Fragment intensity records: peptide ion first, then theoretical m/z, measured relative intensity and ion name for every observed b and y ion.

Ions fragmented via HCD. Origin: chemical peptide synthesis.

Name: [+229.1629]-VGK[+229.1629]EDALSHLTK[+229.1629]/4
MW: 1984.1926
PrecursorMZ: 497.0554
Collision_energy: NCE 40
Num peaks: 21
329.239 50 b1
364.237 50 y4++
372.263 40 b3++
376.276 260 y1
386.260 20 b2
407.753 10 y5++
436.784 70 b4++
465.938 20 b9+++
477.323 829 y2
494.297 999 b5++
529.816 549 b6++
586.358 440 b7++
590.407 430 y3
629.874 430 b8++
698.403 30 b9++
727.466 40 y4
814.498 30 y5
987.588 40 b5
1058.625 30 b6
1171.709 10 b7
1258.741 10 b8

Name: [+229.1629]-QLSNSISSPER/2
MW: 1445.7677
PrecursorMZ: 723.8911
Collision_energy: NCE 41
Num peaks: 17
175.119 899 y1
304.162 20 y2
358.229 999 b1
401.214 300 y3
471.313 340 b2
488.246 130 y4
558.345 210 b3
575.278 150 y5
672.388 340 b4
688.362 100 y6
759.420 549 b5
775.394 150 y7
889.437 100 y8
959.536 140 b7
976.469 240 y9
1046.568 50 b8
1089.553 230 y10

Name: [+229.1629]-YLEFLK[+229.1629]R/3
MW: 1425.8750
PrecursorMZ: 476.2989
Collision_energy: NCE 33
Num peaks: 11
175.119 410 y1
266.692 30 y2++
323.234 30 y3++
393.234 140 b1
396.768 999 y4++
461.290 50 y5++
506.318 200 b2
517.832 140 y6++
626.889 549 b6++
782.429 140 b4
895.513 20 b5

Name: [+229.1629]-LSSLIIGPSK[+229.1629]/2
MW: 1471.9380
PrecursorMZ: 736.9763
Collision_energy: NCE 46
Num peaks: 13
343.254 420 b1
376.276 380 y1
430.286 450 b2
463.308 40 y2
517.318 999 b3
560.361 260 y3
617.382 629 y4
630.402 819 b4
730.466 210 y5
743.486 400 b5
843.550 40 y6
856.570 50 b6
913.592 40 b7

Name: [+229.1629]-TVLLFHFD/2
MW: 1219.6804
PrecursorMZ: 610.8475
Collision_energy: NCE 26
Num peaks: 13
281.113 80 y2
331.218 10 b1
418.172 220 y3
430.286 20 b2
470.795 999 b6++
543.370 70 b3
544.329 400 b7++
565.241 50 y4
656.454 340 b4
678.325 20 y5
791.409 10 y6
803.523 989 b5
940.582 90 b6

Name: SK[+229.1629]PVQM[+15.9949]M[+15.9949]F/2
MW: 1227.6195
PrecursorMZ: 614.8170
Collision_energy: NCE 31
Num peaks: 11
313.122 160 y2
385.242 50 b5++
445.297 999 b2
458.760 220 b6++
460.157 140 y3
532.278 80 b7++
588.216 40 y4
641.418 320 b4
769.477 360 b5
784.337 240 y6
916.512 110 b6

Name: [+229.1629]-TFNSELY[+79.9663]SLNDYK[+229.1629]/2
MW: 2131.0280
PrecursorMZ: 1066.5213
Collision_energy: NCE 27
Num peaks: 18
331.218 190 b1
376.276 330 y1
478.286 120 b2
539.339 999 y2
592.329 160 b3
654.366 120 y3
679.361 100 b4
768.409 150 y4
808.404 220 b5
921.488 130 b6
968.525 180 y6
1164.518 130 b7
1211.555 110 y7
1324.639 90 y8
1540.713 60 y10
1593.703 460 b11
1654.756 90 y11
1756.767 60 b12

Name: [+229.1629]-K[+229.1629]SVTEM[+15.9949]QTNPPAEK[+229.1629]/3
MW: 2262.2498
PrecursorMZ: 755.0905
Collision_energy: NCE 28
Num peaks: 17
337.208 61 y4++
376.276 61 y1
385.734 787 y5++
442.756 61 y6++
502.313 61 b5++
505.318 30 y2
575.831 61 b6++
576.355 61 y3
639.860 182 b7++
673.408 303 y4
690.384 272 b8++
747.405 999 b9++
770.461 696 y5
795.932 61 b10++
884.504 91 y6
985.552 61 y7
1493.803 30 b9

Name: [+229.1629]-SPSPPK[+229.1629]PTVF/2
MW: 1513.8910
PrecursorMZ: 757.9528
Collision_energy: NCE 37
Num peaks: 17
166.086 20 y1
265.155 40 y2
317.202 999 b1
463.255 90 y4
501.287 500 b3
507.813 250 y7++
526.829 689 b6++
575.355 30 b7++
598.340 30 b4
625.879 320 b8++
675.413 160 b9++
820.513 150 y5
917.566 310 y6
1014.619 899 y7
1052.651 80 b6
1101.651 100 y8
1198.703 260 y9

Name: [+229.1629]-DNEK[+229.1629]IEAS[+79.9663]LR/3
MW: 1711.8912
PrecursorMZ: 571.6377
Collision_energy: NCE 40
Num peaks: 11
175.119 999 y1
288.203 390 y2
345.197 300 b1
459.240 60 b2
473.274 589 b4++
529.816 450 b5++
563.315 40 y7++
588.283 170 b3
594.337 749 b6++
629.856 200 b7++
684.858 80 y9++

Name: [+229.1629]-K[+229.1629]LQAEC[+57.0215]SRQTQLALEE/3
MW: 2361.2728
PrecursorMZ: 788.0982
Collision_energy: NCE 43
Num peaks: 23
148.060 749 y1
277.103 161 y2
294.218 642 b1++
350.760 375 b2++
390.187 36 y3
414.789 999 b3++
450.308 321 b4++
514.829 625 b5++
587.428 749 b1
594.844 410 b6++
638.360 321 b7++
700.512 196 b2
716.411 375 b8++
780.440 107 b9++
828.571 143 b3
830.964 321 b10++
894.993 821 b11++
899.608 71 b4
951.535 321 b12++
987.054 125 b13++
1028.651 125 b5
1188.681 54 b6
1275.713 54 b7

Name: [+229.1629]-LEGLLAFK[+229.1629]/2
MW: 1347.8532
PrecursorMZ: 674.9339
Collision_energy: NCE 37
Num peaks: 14
343.254 629 b1
376.276 659 y1
472.297 769 b2
523.344 739 y2
529.318 509 b3
594.381 969 y3
642.402 999 b4
707.465 659 y4
755.486 859 b5
820.549 170 y5
826.524 789 b6
877.571 649 y6
973.592 310 b7
1006.613 619 y7

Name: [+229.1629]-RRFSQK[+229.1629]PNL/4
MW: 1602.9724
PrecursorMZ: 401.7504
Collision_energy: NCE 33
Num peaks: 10
132.102 125 y1
246.145 75 y2
302.182 75 b5+++
343.198 125 y3
345.224 25 b3++
388.740 100 b4++
421.268 999 b6+++
452.769 100 b5++
453.619 75 b7+++
491.633 974 b8+++